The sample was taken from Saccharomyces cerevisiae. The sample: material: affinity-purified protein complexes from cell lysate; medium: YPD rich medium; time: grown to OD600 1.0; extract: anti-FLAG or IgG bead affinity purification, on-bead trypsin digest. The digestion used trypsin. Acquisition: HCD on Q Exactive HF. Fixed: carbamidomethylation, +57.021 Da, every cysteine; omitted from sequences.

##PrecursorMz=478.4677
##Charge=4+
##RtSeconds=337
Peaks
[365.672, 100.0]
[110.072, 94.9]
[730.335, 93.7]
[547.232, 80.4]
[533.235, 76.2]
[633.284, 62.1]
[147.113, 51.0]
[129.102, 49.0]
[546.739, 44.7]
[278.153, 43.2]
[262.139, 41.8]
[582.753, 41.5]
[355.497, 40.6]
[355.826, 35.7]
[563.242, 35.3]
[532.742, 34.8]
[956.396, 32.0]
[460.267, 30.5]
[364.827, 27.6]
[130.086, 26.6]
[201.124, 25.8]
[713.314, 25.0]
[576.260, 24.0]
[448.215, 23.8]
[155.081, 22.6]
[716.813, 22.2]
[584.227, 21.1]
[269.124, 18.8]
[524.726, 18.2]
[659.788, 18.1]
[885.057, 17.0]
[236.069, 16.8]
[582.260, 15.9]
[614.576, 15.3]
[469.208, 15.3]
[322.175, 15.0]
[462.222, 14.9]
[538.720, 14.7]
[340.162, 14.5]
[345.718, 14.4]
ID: QAQQHHQDHAPGNAEDK
Confidence in the match: 0.90
Other contenders: none found
Mods: none; Molecular formula: C77H115N29O29; Precursor error: +0.1 ppm; Taxon: Saccharomyces cerevisiae; Order taken from the database: Q1-H5, Q7-P11, A14-E15
What each peak is: imm. H at 110.072, y1-H2O at 129.102, y1-NH3 at 130.086, y1 at 147.113, internal-PG at 155.081, y2 at 262.139, internal-PGN at 269.124, internal-APGN at 340.162, b6++ at 365.672, y4 at 462.222, b9-H2O++ at 546.739, b9-NH3++ at 547.232, y5 at 576.260, b10-H2O++ at 582.260, b10-NH3++ at 582.753, internal-PGNAED at 584.227, y6 at 633.284, y12++ at 659.788, b6-NH3 at 713.314, b13-NH3++ at 716.813, b6 at 730.335, b8-NH3 at 956.396